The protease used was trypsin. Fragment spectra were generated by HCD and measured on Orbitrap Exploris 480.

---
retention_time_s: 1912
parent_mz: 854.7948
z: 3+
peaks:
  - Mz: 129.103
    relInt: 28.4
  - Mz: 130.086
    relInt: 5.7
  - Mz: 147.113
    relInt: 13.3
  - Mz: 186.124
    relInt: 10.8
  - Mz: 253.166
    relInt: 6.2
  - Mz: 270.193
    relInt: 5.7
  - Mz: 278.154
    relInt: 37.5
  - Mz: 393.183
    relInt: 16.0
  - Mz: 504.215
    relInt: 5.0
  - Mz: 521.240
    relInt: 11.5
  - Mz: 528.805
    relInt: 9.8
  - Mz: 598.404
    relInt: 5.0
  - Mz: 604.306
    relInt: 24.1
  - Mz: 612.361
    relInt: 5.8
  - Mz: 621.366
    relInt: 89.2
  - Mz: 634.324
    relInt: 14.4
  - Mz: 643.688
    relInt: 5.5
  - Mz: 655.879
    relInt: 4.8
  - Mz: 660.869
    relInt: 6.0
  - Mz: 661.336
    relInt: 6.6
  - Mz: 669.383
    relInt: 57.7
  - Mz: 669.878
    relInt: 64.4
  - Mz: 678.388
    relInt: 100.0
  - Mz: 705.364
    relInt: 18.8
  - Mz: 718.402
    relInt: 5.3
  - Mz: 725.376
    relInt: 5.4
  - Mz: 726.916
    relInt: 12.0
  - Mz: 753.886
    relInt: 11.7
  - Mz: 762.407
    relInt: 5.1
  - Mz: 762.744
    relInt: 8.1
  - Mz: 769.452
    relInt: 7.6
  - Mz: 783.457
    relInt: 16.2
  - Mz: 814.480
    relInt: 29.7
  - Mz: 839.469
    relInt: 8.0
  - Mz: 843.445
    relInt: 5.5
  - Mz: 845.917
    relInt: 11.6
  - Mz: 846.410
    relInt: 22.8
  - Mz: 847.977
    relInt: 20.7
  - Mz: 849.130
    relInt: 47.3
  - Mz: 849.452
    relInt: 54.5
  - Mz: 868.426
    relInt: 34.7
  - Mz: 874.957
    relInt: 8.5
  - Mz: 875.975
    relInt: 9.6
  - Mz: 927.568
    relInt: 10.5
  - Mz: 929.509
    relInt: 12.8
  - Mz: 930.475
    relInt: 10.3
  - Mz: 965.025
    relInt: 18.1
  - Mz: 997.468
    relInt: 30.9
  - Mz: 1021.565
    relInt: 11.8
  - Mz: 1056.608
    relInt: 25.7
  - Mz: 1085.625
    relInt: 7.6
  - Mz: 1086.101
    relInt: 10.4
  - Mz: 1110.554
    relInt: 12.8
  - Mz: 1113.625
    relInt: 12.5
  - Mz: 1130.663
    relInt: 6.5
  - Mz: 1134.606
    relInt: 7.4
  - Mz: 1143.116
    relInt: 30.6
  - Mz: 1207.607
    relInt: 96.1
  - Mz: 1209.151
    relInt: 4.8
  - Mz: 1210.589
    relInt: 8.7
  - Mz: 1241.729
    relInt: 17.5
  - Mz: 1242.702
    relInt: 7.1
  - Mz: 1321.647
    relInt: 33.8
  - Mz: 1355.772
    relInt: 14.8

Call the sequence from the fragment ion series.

In neutral form, the 3+ precursor at m/z 854.7948 has a mass of 2561.363 Da.

For the y series, read from the C-terminus and start from water plus a proton (19.018):
y1 147.113: +128.095 = K
y2 278.154: +131.041 = M
y3 393.183: +115.029 = D
y4 521.240: +128.057 = Q
y5 634.324: +113.084 = L/I
y6 705.364: +71.040 = A
y7 868.426: +163.062 = Y
y8 997.468: +129.042 = E
y9 1110.554: +113.086 = L/I
y10 1207.607: +97.053 = P
y11 1321.647: +114.040 = N
Delta (MH+ - last y): 1240.72 = unidentified residues

Reading from the N-terminal end, the b series starts at a proton (1.007):
b2 270.193: +269.186 = possibly L/I + R (order not shown)
b ion 598.404: +328.211 = unidentified residues
b ion 814.480: +216.076 = possibly C + L/I, or D + T, or E + S (order not shown)
b ion 927.568: +113.088 = L/I
b ion 1056.608: +129.040 = E
b ion 1113.625: +57.017 = G
b ion 1241.729: +128.104 = K
b ion 1355.772: +114.043 = N

Partial sequence: {269.186}{328.211}{216.076}LEGKNPLEYALQDMK. I and L are not distinguished.

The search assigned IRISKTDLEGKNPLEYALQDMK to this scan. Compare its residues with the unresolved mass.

269.186 = IR (calculated 269.185)
328.211 = ISK (calculated 328.211)
216.076 = TD (calculated 216.075)
Its calculated mass is 2561.352 Da, and the precursor gives 2561.363.

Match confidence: confident, 99%
Fragment assignments:
| m/z | ion |
|---|---|
| 678.39 | b(12)^2 |
| 1207.61 | y(10) |
| 621.37 | b(11)^2 |
| 669.88 | b(12)-NH3^2 |
| 669.38 | b(12)-H2O^2 |
| 278.15 | y(2) |
| 868.43 | y(7) |
| 1321.65 | y(11) |
| 997.47 | y(8) |
| 1143.12 | b(20)^2 |
| 814.48 | b(7) |
| 129.10 | y(1)-H2O |
| 1056.61 | b(9) |
| 604.31 | y(10)^2 |
| 847.98 | b(15)^2 |
| 705.36 | y(6) |
| 965.03 | b(17)^2 |
| 1241.73 | b(11) |
| 783.46 | b(14)^2 |
| 393.18 | y(3) |
| 1355.77 | b(12) |
| 634.32 | y(5) |
| 147.11 | y(1) |
| 929.51 | b(16)^2 |
| 1110.55 | y(9) |
| 1113.63 | b(10) |
| 726.92 | b(13)^2 |
| 1021.57 | b(18)^2 |
| 753.89 | y(13)^2 |
| 521.24 | y(4) |
| 186.12 | internal-GK |
| 927.57 | b(8) |
| 528.81 | b(9)^2 |
| 874.96 | y(15)^2 |
| 839.47 | b(15)-NH3^2 |
| 1134.61 | b(20)-NH3^2 |
| 253.17 | b(2)-NH3 |
| 612.36 | b(11)-H2O^2 |
| 130.09 | y(1)-NH3 |
| 270.19 | b(2) |
| 725.38 | y(12)^2 |
| 718.40 | b(13)-NH3^2 |
| 504.22 | y(4)-NH3 |
| 598.40 | b(5) |